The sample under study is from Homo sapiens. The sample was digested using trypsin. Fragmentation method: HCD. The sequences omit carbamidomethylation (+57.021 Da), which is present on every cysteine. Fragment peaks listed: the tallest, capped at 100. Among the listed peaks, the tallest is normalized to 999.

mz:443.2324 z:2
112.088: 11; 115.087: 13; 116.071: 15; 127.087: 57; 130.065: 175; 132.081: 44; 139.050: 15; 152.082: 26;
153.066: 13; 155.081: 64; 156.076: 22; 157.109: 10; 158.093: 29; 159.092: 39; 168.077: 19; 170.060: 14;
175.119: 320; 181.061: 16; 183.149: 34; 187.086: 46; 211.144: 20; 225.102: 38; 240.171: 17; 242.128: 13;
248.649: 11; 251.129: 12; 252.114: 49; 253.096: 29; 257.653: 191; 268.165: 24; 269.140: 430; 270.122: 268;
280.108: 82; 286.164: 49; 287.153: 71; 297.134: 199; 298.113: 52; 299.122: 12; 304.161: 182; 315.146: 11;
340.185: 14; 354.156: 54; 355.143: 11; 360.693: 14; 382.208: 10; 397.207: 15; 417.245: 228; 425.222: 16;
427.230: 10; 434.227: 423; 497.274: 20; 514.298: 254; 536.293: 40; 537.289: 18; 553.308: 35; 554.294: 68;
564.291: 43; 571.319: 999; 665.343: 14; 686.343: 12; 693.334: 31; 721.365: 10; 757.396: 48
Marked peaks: 571.319: y5; 434.227: prec-H2O++; 175.119: y1; 514.298: y4; 417.245: y3; 297.134: b2-H2O; 257.653: y4++; 304.161: y2; 287.153: a2; 554.294: y5-NH3; 155.081: GP internal; 127.087: GP-CO internal; 354.156: b3-H2O; 286.164: y5++; 757.396: y6; 564.291: b5-H2O; 159.092: Imm-W; 553.308: y5-H2O; 183.149: PL-CO internal; 693.334: b6-H2O; 158.093: y1-NH3; 268.165: GPL internal; 497.274: y4-NH3; 211.144: PL internal; 397.207: GPLE internal; 340.185: PLE internal; 315.146: b2; 355.143: b3-NH3; 112.088: Imm-R-NH3; 248.649: y4-H2O++; 157.109: y1-H2O
Proposed sequence: QWGPLER
Estimated confidence: 0.99
Other contenders: n/a
Modifications: none
Chemical formula: C40H60N12O11
Protein: Reticulon-2 (RTN2, O75298)
Taxon: Homo sapiens
Precursor neutral mass: 884.450 Da
Order not shown by the fragments: none